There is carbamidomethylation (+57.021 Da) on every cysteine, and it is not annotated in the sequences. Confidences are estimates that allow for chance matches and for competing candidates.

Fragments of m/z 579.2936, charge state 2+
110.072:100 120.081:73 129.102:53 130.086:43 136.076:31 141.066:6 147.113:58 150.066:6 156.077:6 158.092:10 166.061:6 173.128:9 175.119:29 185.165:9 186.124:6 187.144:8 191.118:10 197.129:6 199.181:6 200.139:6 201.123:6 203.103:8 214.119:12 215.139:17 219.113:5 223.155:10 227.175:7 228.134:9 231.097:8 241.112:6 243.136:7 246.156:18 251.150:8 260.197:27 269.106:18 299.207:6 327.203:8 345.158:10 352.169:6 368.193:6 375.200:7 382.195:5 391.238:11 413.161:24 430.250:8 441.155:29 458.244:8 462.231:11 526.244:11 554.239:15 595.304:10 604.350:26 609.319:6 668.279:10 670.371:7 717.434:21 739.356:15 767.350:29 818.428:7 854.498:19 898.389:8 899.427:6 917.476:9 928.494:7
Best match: GDMHIGGVMLK
P(correct): 99%
Modified residues: none
Formula: C49H84N14O14S2
Theoretical neutral mass: 1156.5733 Da
Precursor mass error: -0.6 ppm
Bonds covered: 7 of 10
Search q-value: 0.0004
From protein: Epidermal cell surface receptor (LOC113498773, A0A7E5W2I4)
Position in protein: 32-42
Precursor neutral mass: 1156.573 Da
Residues whose order the peaks leave open: G1-M3
Peaks accounted for:
ion	m/z
H immonium	110.072
y1-H2O	129.102
y1-NH3	130.086
y1	147.113
int. GGV	214.119
int. IGG	228.134
y2	260.197
int. IGGV	327.203
int. GGVM	345.158
y3	391.238
a4	413.161
b4	441.155
a5	526.244
b5	554.239
y6	604.350
b7	668.279
y7	717.434
a8	739.356
b8	767.350
y8	854.498
b9	898.389

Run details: Species listed for the study: Spodoptera frugiperda and Trichoplusia ni. Sample conditions: strain: Sf21; material: cells; extract: tryptic peptides, high pH reversed-phase prefractionated; method: MaxQuant Andromeda peak list, HCD FTMS. Proteins were cut into peptides with trypsin. Peaks come from MaxQuant's processed lists, in which most multiply charged fragments are given as 1+.